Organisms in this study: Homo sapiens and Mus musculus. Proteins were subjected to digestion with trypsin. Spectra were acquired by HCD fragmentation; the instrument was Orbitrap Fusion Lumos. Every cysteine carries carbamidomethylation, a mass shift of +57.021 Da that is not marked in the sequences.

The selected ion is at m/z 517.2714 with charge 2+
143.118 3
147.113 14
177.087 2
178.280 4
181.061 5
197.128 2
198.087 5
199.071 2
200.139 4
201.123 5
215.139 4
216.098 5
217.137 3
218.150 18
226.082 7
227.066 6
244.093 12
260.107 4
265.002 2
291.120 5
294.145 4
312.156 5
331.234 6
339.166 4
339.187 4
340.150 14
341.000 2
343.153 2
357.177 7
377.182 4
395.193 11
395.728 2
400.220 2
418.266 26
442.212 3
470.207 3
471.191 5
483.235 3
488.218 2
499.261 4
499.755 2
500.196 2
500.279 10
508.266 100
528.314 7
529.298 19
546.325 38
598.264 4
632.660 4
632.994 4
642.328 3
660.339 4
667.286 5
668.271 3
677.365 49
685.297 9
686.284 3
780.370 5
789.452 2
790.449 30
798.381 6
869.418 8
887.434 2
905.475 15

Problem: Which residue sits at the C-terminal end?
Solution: It is lysine (K).

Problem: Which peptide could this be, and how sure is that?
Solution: QDLMQSLAK [almost certain]

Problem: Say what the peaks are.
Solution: 508.266 (parent-H2O++), 677.365 (y6+), 546.325 (y5+), 790.449 (y7+), 418.266 (y4+), 529.298 (y5-NH3+), 218.150 (y2+), 905.475 (y8+), 147.113 (y1+), 340.150 (b3-NH3+), 244.093 (b2+), 685.297 (b6-H2O+), 869.418 (b8-H2O+), 226.082 (b2-H2O+), 528.314 (y5-H2O+), 357.177 (b3+), 331.234 (y3+), 798.381 (b7-H2O+), 227.066 (b2-NH3+), 216.098 (a2+), 471.191 (b4-NH3+), 201.123 (y2-NH3+), 339.187 (y6++), 260.107 (internal MQ), 660.339 (y6-NH3+), 598.264 (b5-H2O+), 200.139 (y2-H2O+), 339.166 (b3-H2O+), 686.284 (b6-NH3+), 470.207 (b4-H2O+), 395.728 (y7++), 400.220 (internal QSLA), 887.434 (b8+), 488.218 (b4+)

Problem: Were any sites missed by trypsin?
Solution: It has none.

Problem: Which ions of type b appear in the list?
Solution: b2, b3, b4 and b8.